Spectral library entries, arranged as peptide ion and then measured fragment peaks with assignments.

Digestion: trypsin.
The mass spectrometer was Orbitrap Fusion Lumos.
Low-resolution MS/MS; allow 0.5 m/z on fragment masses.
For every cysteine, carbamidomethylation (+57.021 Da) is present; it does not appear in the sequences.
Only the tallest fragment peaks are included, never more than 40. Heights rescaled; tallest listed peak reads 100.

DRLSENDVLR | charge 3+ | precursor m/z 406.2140
175.13 23 y1
255.09 16 b2-NH3
271.21 16 y2-NH3
272.18 28 b2
288.22 100 y2
289.08 9
292.01 10
324.34 9
332.27 8
341.02 8
357.30 15 a3
370.31 11 y3-NH3
377.15 10
383.97 13
385.17 28 b3
387.34 43 y3
388.36 10 y3 isotope
389.35 16
397.32 9
398.28 12
415.78 13 b7^2
442.59 13
444.18 16
454.30 22 b4-H2O
472.25 45 b4
479.37 12
502.35 53 y4
542.46 9 y9-H2O^2
573.29 20
576.41 15
583.42 11
599.40 17
601.30 59 b5
616.36 33 y5
697.42 12
710.47 11
715.41 21 b6
795.46 9
813.37 29
830.39 49 b7
How sure: near certain

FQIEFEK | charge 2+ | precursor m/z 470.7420
165.10 14
199.18 4
229.14 5
242.16 9
243.18 7
258.13 6
259.10 11 b2-NH3
276.17 29 b2 or y2
277.10 5
313.18 4
340.24 8
342.27 4
354.18 6
357.24 6
358.17 8
371.18 7 b3-H2O
388.40 14 y6-H2O^2
390.36 5
399.28 4
406.29 5 y3-NH3
423.28 27 y3
426.36 4
443.42 5
452.34 6
453.20 13
454.12 5
462.44 7
501.25 4 b4-NH3
519.31 5
534.24 11 y4-H2O
552.29 25 y4
585.59 4
601.34 5
620.35 4
665.36 100 y5
681.37 4
714.49 10
775.43 8 y6-H2O
776.41 51 b6-H2O or y6-NH3
793.47 30 y6
How sure: near certain

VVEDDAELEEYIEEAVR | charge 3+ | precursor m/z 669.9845
345.20 12 y3
359.00 12 y6^2
361.20 10
431.16 12
456.15 12
474.35 29 y4
501.06 13 b9^2
512.20 12
525.45 9
530.25 10
534.13 11
536.06 9
537.35 10
542.12 12
556.10 18
558.13 13
560.36 9 y9-H2O^2
566.21 11
572.90 13
585.23 11
588.10 9
598.43 9
603.35 100 y5
608.28 11
625.93 12 y10^2
629.44 16 b6
633.93 18
652.06 54
659.42 15
687.57 13
716.45 74 y6
758.38 32 b7
772.41 11
871.47 17 b8
879.49 63 y7
1000.47 20 b9
1008.56 57 y8
1129.65 27 b10
1137.61 40 y9
1250.70 17 y10
How sure: near certain

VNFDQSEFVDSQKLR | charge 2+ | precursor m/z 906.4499
175.12 6 y1
214.08 17 b2
288.14 6 y2
377.22 6
459.25 7 b4-NH3
476.26 9 b4
544.33 6 y4
604.43 6 b5
631.46 37 y5
660.31 19
669.09 7 y11^2
721.44 6
726.60 10 y12^2
746.49 44 y6
751.35 7
791.11 7 y13-H2O^2
800.11 18 y13^2
811.56 8
828.65 6 y7-NH3
845.52 41 y7
848.77 6
857.62 13
862.33 10
867.11 14
873.40 6
879.82 6
888.52 9
897.80 11 precursor-H2O^2
992.55 62 y8
1032.62 6
1103.66 10 y9-H2O
1121.69 41 y9
1190.74 11 y10-H2O
1208.71 100 y10
1319.73 22 y11-NH3
1336.72 33 y11
1433.83 8 y12-H2O
1451.77 47 y12
1580.84 7 y13-H2O
1598.80 27 y13
How sure: near certain

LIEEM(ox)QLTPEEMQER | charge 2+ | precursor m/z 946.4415
199.24 7 a2
227.23 5 b2
259.12 3
276.11 4
356.28 4 b3
388.18 8
389.19 3
406.19 6
455.28 3
485.34 4 b4
516.26 5
519.24 4
563.31 6 y4
629.31 4
647.34 6
692.32 8 y5
760.42 5 b6
783.63 6
821.47 3 y6
901.40 7 y7-NH3
918.43 100 y7
919.43 29 y7 isotope
975.49 12
976.49 4
1002.53 5 y8-NH3
1019.47 59 y8
1020.42 13 y8 isotope
1115.55 4 y9-NH3
1132.59 36 y9
1133.62 12 y9 isotope
1243.63 12 y10-NH3
1244.63 4 y10-NH3 isotope
1260.65 22 y10
1344.71 11
1408.69 7
1473.73 8
1537.73 5
1584.77 4
1601.83 10
1666.87 5
How sure: near certain

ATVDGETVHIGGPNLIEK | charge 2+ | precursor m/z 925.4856
258.21 6 y2-H2O
336.17 6
389.35 5 y3
430.20 6
447.24 8
552.26 6
639.48 7 y12^2
656.34 6 b7-H2O
675.18 7
731.72 12 b15^2
732.81 5
756.60 6
762.46 6
770.47 10 y7
788.50 5
790.20 8 y15^2
827.49 35 y8
839.68 6 y16^2
849.40 21
882.50 7 a9
892.52 6 b9-H2O
910.50 18 b9
916.78 9 precursor-H2O^2
940.63 17 y9
962.47 29
1023.60 13 b10
1061.58 42
1077.66 45 y10
1174.75 22
1176.74 10 y11
1277.81 11 y12
1305.75 10
1348.66 9 b14
1402.79 100
1461.79 18 b15
1513.78 7
1530.84 8
1574.90 10 b16
1578.95 13 y15
1703.99 5 b17
How sure: near certain